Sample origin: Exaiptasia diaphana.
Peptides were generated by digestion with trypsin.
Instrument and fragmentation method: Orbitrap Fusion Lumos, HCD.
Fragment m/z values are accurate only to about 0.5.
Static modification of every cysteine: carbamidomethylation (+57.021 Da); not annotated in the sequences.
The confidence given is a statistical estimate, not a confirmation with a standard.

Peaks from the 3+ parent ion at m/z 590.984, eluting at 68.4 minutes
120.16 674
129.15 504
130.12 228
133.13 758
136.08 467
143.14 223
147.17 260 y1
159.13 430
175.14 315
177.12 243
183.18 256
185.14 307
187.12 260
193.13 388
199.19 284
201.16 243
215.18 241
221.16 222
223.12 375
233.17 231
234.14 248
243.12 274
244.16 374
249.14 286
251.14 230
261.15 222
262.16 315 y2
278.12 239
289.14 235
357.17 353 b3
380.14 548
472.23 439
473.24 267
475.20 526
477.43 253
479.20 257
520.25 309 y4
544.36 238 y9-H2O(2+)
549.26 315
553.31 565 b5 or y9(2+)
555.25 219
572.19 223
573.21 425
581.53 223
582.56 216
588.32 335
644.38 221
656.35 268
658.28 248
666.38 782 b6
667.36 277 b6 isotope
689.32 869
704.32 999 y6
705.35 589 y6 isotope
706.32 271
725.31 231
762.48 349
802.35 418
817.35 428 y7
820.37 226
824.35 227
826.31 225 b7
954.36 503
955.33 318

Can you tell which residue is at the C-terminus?
Lysine (K)

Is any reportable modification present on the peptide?
No, none.

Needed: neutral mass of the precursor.
1769.930 Da, from (m/z − 1.00728) × 3.

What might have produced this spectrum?
KLDPVICQIIAEEDK [99%]